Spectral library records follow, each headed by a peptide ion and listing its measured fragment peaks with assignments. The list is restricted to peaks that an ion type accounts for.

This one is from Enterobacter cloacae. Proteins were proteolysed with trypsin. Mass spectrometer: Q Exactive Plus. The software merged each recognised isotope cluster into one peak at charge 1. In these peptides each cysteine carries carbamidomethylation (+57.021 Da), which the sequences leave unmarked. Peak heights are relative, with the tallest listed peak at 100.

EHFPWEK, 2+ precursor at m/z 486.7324
70.066 41 P immonium
84.045 18 E-H2O immonium
84.082 46 K-NH3 immonium
101.108 4 K immonium
102.056 25 a1
110.072 43 H immonium
120.081 18 F immonium
129.103 72 y1-H2O
130.087 38 y1-NH3
147.113 53 y1
159.093 10 W immonium
239.114 9 a2
249.099 100 b2-H2O
258.145 16 y2-H2O
267.110 54 b2
276.156 13 y2
396.168 27 b3-H2O
413.184 18 int. PWE
414.179 34 b3
462.237 18 y3
559.290 65 y4
688.349 7 y5-H2O
706.357 45 y5
843.417 26 y6
Confidence in the match: high